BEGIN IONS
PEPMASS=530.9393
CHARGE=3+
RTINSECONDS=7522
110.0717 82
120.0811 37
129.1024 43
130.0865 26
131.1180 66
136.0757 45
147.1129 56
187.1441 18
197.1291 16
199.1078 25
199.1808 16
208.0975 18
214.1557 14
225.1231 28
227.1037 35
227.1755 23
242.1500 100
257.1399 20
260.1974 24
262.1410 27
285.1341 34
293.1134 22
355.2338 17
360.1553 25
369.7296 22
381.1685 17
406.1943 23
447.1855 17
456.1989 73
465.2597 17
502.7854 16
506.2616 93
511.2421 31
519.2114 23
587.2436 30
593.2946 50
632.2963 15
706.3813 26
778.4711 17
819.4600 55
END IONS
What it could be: {"HFNGMPEYELLIK": "confident"}
Mods: none; Elemental formula: C74H111N17O20S; Monoisotopic mass: 1589.7912 Da; Error: +3.1 ppm; Cleavages seen: 7 of 12; Source protein: Vitellogenin-1 (vit-1, P55155); Residues: 1193-1205; Protein's organism: Caenorhabditis elegans
Fragment ions:
  147.1129 y1
  260.1974 y2
  187.1441 y3++
  778.4711 y6
  502.7854 y8++
  285.1341 b2
  456.1989 b4
  587.2436 b5
  129.1024 y1-H2O
  130.0865 y1-NH3
  381.1685 b3-H2O
  257.1399 a2
  406.1943 YEL internal
  519.2114 PEYE internal
  632.2963 PEYEL internal
  110.0717 imm. H
  120.0811 imm. F
  136.0757 imm. Y

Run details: The study covers Caenorhabditis elegans and Homo sapiens. The sample was digested using trypsin. Peptides were fragmented with HCD and the spectra were recorded on Q Exactive HF.